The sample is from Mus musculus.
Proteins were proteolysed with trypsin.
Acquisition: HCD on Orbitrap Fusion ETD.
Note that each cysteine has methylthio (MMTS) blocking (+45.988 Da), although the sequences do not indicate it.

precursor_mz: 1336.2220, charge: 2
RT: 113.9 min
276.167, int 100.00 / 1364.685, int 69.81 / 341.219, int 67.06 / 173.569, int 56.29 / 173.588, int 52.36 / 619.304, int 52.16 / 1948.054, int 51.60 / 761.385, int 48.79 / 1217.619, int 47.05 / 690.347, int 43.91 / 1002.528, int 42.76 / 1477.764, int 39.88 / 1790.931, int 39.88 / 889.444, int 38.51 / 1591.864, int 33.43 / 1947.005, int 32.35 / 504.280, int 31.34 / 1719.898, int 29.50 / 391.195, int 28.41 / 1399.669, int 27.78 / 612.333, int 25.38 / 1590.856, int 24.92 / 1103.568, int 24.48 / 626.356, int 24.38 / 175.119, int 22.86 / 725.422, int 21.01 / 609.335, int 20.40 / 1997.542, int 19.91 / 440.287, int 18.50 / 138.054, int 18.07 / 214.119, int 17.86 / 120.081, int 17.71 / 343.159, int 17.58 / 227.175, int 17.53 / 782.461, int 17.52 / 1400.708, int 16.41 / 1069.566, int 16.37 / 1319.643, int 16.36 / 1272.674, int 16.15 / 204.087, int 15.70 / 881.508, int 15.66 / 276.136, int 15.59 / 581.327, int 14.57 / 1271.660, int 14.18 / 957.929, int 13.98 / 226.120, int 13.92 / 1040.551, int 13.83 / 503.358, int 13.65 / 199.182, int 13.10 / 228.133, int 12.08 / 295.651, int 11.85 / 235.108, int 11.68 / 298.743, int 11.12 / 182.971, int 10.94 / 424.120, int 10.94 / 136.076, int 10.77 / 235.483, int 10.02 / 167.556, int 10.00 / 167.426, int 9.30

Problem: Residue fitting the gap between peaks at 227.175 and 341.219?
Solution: Measured gap 114.044 versus residue mass 114.043: a match to asparagine (N).

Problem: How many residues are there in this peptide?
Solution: Residues: 25.

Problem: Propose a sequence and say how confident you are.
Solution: LINVEGVGVAELLFNTIQAADIDTR
Match confidence: 0.99

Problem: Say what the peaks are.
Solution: Imm-F = 120.081, y1 = 175.119, a2 = 199.182, int. NV = 214.119, b2 = 227.175, y2 = 276.167, b3 = 341.219, int. NVE = 343.159, y3 = 391.195, b4 = 440.287, y4 = 504.280, b6-NH3 = 609.335, y5 = 619.304, b6 = 626.356, y6 = 690.347, b7 = 725.422, y7 = 761.385, b9 = 881.508, y8 = 889.444, y9 = 1002.528, y10 = 1103.568, y11 = 1217.619, y12 = 1364.685, y13 = 1477.764, y14 = 1590.856, y14 M+1 = 1591.864, y15 = 1719.898, y16 = 1790.931, y18 = 1947.005

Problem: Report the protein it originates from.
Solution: Actin-related protein 2 (Actr2, P61161), residues 270 to 294.

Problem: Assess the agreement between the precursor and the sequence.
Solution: The computed m/z is 1336.2187; the error is therefore +2.5 ppm.

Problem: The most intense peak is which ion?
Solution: The signal at m/z 276.167 corresponds to y2, namely the last 2 residues (TR), charge 1+.

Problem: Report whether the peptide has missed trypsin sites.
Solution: Missed sites: 0.